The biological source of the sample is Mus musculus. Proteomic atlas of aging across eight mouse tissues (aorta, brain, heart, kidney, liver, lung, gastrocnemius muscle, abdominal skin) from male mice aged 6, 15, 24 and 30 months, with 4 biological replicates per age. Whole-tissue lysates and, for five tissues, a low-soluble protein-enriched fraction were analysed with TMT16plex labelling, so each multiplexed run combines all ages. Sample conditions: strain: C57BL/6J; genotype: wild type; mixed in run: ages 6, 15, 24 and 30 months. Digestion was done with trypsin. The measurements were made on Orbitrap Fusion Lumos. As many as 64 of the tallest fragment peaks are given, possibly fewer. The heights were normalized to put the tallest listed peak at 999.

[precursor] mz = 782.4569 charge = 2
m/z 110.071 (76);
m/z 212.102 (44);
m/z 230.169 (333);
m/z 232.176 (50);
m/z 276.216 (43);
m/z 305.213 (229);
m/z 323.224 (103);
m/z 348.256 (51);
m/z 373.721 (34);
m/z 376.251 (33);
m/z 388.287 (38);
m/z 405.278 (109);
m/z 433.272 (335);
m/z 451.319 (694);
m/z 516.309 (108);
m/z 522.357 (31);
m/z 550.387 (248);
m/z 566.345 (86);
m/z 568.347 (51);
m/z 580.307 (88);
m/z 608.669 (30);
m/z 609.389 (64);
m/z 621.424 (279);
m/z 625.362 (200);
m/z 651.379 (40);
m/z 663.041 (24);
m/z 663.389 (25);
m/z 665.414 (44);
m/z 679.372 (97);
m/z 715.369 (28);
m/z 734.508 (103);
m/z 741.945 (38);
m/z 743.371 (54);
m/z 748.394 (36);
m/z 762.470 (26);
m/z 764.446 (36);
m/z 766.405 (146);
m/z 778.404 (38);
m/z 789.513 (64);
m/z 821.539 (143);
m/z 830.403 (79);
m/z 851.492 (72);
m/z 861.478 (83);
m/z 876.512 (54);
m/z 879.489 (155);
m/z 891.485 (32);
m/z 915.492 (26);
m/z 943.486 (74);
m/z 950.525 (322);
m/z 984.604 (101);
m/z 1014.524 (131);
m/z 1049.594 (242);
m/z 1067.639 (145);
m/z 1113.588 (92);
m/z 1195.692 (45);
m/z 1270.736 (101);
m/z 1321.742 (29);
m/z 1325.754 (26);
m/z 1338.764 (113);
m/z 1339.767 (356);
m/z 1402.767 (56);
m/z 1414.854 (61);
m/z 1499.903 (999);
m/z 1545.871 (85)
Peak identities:
cleaved tag	305.213
a1	405.278
b1	433.272
y1	451.319
b2-CH4SO	516.309
y2	550.387
b2	580.307
y3	621.424
b3-CH4SO	679.372
a3	715.369
y4	734.508
b3	743.371
b4-CH4SO	766.405
y5	821.539
b4	830.403
b5-CH4SO	879.489
a5	915.492
b5	943.486
b6-CH4SO	950.525
y6	984.604
b6	1014.524
b7-CH4SO	1049.594
y7-CH4SO	1067.639
b7	1113.588
Candidate peptides:
1. [TMTpro]-QM[Oxidation]YSLAVK[TMTpro] [near certain, 99%]
Chemical formula: C58[13C]14H120N12[15N]4O19S
Calculated mass: 1562.8987 Da
Precursor error: +0.3 ppm
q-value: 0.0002
From protein: Periplakin (Ppl, Q9R269)
Position in protein: 123-130
Order not shown by the fragments: none